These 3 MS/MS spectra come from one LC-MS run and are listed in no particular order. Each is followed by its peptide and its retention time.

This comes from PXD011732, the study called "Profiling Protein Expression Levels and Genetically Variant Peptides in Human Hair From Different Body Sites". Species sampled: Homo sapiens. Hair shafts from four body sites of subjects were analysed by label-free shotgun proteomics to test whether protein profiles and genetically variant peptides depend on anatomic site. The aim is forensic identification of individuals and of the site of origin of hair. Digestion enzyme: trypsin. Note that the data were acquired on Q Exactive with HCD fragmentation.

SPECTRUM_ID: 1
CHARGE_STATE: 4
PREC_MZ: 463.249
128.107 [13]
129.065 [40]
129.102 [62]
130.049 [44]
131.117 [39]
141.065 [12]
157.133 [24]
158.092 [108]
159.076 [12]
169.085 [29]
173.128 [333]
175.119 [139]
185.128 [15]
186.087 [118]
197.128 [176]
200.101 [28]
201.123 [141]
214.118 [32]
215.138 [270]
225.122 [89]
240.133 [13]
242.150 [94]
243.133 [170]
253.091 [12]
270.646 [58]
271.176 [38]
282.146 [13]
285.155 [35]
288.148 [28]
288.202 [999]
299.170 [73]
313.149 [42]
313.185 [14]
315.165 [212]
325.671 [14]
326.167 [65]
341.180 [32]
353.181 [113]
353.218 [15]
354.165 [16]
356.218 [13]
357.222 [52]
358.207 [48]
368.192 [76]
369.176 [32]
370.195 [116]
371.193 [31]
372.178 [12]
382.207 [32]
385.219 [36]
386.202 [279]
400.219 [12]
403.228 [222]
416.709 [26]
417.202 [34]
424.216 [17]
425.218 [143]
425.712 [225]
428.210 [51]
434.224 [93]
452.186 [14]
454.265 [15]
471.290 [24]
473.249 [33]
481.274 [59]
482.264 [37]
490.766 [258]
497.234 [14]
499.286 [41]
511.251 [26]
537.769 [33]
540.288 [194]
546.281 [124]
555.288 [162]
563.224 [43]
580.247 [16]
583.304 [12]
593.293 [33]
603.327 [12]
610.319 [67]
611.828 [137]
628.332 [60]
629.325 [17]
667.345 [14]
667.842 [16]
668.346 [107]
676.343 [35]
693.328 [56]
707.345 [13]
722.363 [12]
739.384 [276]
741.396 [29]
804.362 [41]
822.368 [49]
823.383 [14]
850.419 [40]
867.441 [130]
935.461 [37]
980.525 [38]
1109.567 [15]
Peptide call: TVNALEIELQAQHN[Deamidated]LR
Conf.: secure, 99%
Competing matches: none
Matched peaks: int. AL-CO (157.133) | y1-NH3 (158.092) | a2 (173.128) | y1 (175.119) | int. AL (185.128) | int. NA (186.087) | int. QA (200.101) | b2 (201.123) | int. VN (214.118) | int. LE-CO (215.138) | int. LE-H2O (225.122) | int. LQ (242.150) | int. LE (243.133) | int. HN[Deamidated] (253.091) | y4(2+) (270.646) | y2-NH3 (271.176) | int. VNA (285.155) | y2 (288.202) | int. NAL (299.170) | int. LQA (313.185) | b3 (315.165) | y5-NH3(2+) (326.167) | int. ELQ-H2O (353.181) | int. EIE-H2O (354.165) | int. LEI (356.218) | a4 (358.207) | b4-H2O (368.192) | b4-NH3 (369.176) | y6(2+) (370.195) | int. ELQ (371.193) | int. EIE (372.178) | y3-H2O (385.219) | b4 (386.202) | y3 (403.228) | y7-NH3(2+) (425.712) | int. NALE (428.210) | y7(2+) (434.224) | int. AQHN[Deamidated] (452.186) | a5 (471.290) | b5-H2O (481.274) | b5-NH3 (482.264) | y8(2+) (490.766) | b5 (499.286) | y4 (540.288) | y9-H2O(2+) (546.281) | y9(2+) (555.288) | b6-H2O (610.319) | y10(2+) (611.828) | b6 (628.332) | y11-H2O(2+) (667.345) | y11-NH3(2+) (667.842) | y5 (668.346) | y6-NH3 (722.363) | y6 (739.384) | y7-NH3 (850.419) | y7 (867.441) | y8 (980.525) | y9 (1109.567)
Recorded at 74.1 min

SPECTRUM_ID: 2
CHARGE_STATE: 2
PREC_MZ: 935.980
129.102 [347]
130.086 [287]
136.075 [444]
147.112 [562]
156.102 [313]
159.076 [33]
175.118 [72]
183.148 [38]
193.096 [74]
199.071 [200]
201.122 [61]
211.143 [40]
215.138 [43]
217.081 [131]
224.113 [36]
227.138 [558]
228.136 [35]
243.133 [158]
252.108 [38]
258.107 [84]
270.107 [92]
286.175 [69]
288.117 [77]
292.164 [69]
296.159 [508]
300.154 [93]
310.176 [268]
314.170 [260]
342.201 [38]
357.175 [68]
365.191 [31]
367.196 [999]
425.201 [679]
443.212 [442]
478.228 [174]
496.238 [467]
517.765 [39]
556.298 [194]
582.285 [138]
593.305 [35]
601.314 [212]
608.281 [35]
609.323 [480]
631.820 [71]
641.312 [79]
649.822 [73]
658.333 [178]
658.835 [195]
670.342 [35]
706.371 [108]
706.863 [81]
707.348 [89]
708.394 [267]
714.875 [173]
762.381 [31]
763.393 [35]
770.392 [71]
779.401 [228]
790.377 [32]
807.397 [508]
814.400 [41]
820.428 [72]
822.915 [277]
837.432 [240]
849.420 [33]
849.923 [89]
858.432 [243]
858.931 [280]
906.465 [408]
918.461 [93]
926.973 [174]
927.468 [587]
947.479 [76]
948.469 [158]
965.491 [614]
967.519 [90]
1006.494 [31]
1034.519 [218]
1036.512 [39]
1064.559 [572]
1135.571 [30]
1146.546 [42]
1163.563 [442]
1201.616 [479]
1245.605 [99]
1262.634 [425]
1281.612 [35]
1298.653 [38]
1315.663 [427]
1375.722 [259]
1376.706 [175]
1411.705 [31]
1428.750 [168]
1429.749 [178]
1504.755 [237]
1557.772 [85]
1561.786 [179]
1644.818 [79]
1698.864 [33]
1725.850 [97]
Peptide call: [Acetyl]-LASELNHVQEVLEGYK
Conf.: probable, 85%
Competing matches: none
Matched peaks: y1-H2O (129.102) | y1-NH3 (130.086) | imm. Y (136.075) | y1 (147.112) | b1 (156.102) | int. AS (159.076) | int. SE-H2O (199.071) | int. EL-CO (215.138) | int. SE (217.081) | int. NH-CO (224.113) | b2 (227.138) | int. LN (228.136) | int. EL (243.133) | int. NH (252.108) | int. QE (258.107) | int. ASE-H2O (270.107) | a3 (286.175) | int. ASE (288.117) | y2-H2O (292.164) | b3-H2O (296.159) | int. LEG (300.154) | y2 (310.176) | b3 (314.170) | int. EVL (342.201) | int. ELN (357.175) | int. LNH (365.191) | y3 (367.196) | b4-H2O (425.201) | b4 (443.212) | y4-H2O (478.228) | y4 (496.238) | b9(2+) (517.765) | b5 (556.298) | b10(2+) (582.285) | y10(2+) (601.314) | y5 (609.323) | b11(2+) (631.820) | y11-NH3(2+) (649.822) | y11(2+) (658.333) | y11(2+)+i (658.835) | b6 (670.342) | y6 (708.394) | y12(2+) (714.875) | y13-H2O(2+) (770.392) | y13(2+) (779.401) | b7-NH3 (790.377) | b7 (807.397) | y14-NH3(2+) (814.400) | y14(2+) (822.915) | y7 (837.432) | y15-H2O(2+) (849.420) | y15-NH3(2+) (849.923) | y15(2+) (858.432) | y15(2+)+i (858.931) | b8 (906.465) | precursor-H2O(2+) (926.973) | precursor-NH3(2+) (927.468) | y8-H2O (947.479) | y8-NH3 (948.469) | y8 (965.491) | b9 (1034.519) | y9 (1064.559) | a10 (1135.571) | b10-NH3 (1146.546) | b10 (1163.563) | y10 (1201.616) | b11-NH3 (1245.605) | b11 (1262.634) | y11 (1315.663) | b12 (1375.722) | y12-NH3 (1411.705) | y12 (1428.750) | y12+i (1429.749) | b13 (1504.755) | y13 (1557.772) | b14 (1561.786) | y14 (1644.818)
Recorded at 116.1 min

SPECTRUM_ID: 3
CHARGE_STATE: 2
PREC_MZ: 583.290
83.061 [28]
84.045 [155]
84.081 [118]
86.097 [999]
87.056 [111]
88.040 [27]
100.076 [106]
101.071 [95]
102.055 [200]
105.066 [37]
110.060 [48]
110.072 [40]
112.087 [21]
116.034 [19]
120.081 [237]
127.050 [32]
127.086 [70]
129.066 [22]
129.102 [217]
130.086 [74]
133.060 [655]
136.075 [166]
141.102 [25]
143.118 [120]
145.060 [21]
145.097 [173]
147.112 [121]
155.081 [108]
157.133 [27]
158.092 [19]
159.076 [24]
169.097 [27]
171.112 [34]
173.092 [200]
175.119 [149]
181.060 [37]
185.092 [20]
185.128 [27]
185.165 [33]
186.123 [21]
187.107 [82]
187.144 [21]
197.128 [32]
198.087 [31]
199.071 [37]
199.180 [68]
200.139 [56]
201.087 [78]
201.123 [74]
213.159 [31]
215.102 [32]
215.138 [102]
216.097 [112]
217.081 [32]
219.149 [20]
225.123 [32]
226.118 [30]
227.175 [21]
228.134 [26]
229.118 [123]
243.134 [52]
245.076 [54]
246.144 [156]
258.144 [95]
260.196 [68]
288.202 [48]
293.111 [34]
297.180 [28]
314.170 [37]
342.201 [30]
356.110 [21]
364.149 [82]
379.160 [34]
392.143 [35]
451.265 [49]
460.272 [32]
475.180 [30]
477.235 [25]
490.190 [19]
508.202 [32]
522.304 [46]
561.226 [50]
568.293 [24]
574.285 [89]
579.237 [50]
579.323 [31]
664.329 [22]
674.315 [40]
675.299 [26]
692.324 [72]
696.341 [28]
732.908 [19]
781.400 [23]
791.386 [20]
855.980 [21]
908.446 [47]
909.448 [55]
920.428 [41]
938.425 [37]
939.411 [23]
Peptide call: SQYEALVEIN
Conf.: secure, 99%
Competing matches: none
Matched peaks: imm. E-H2O (84.045) | imm. L/I (86.097) | imm. N (87.056) | imm. Q (101.071) | imm. E (102.055) | y1-NH3 (116.034) | y1 (133.060) | imm. Y (136.075) | b2-H2O (198.087) | b2-NH3 (199.071) | b2 (216.097) | y2-H2O (228.134) | y2-NH3 (229.118) | y2 (246.144) | int. EAL (314.170) | int. LVE (342.201) | int. YEA (364.149) | b3 (379.160) | int. YEAL (477.235) | b4-H2O (490.190) | b4 (508.202) | b5-H2O (561.226) | precursor-H2O(2+) (574.285) | b5 (579.237) | a6 (664.329) | b6-H2O (674.315) | b6-NH3 (675.299) | b6 (692.324) | b7 (791.386) | b8 (920.428)
Recorded at 66.8 min